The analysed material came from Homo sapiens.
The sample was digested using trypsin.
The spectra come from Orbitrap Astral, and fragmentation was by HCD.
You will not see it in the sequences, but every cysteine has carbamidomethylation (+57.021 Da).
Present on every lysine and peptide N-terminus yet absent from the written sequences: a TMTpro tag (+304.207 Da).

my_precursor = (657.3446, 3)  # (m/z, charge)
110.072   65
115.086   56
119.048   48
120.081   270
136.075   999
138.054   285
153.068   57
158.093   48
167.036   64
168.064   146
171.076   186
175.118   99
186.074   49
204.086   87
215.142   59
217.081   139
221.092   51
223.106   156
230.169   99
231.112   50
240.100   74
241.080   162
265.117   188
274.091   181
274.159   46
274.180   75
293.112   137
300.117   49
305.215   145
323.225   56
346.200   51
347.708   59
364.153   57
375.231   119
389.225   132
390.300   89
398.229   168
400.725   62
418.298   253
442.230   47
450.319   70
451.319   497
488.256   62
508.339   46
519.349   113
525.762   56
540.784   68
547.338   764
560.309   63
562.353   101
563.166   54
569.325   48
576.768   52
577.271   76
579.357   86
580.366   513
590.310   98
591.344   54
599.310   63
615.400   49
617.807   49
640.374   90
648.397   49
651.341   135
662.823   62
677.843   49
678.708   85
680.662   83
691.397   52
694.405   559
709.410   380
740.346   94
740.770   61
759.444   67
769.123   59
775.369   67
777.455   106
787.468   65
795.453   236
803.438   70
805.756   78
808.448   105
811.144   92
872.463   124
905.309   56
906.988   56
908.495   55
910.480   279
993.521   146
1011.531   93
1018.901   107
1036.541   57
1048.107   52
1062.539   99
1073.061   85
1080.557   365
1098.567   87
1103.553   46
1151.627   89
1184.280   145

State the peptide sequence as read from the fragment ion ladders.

In neutral form, the 3+ precursor at m/z 657.3446 has a mass of 1969.012 Da.

y ladder (C-terminus first), start = water + proton (19.018):
y1 451.319: +432.301 = K(+304.21)
y2 580.366: +129.047 = E
y3 709.410: +129.044 = E
y4 872.463: +163.053 = Y
How far from the last y ion to MH+? 1097.56 = a gap, left open

From a start of one proton (1.007), the b ions read from the N-terminal end:
b1 418.298: +417.291 = L/I with the terminal +304.21
b2 547.338: +129.040 = E
b3 694.405: +147.067 = F
b4 795.453: +101.048 = T
b5 910.480: +115.027 = D
b6 1011.531: +101.051 = T
b7 1098.567: +87.036 = S

We match the spectrum to LEFTDTSYEEK, calculated mass 1969.018 Da. Note that the steps do not separate L from I.

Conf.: near certain
Fragment ions: 120.081 (imm(F)) | 136.075 (imm(Y)) | 217.081 (int(TD)) | 265.117 (int(YE-CO)) | 293.112 (int(YE)) | 305.215 (whole tag) | 346.200 (y3-H2O²⁺) | 364.153 (int(FTD)) | 390.300 (a1) | 418.298 (b1) | 451.319 (y1) | 519.349 (a2) | 547.338 (b2) | 562.353 (y2-H2O) | 580.366 (y2) | 651.341 (precursor-H2O³⁺) | 691.397 (y3-H2O) | 694.405 (b3) | 709.410 (y3) | 777.455 (b4-H2O) | 795.453 (b4) | 872.463 (y4) | 910.480 (b5) | 993.521 (b6-H2O) | 1011.531 (b6) | 1080.557 (b7-H2O) | 1098.567 (b7)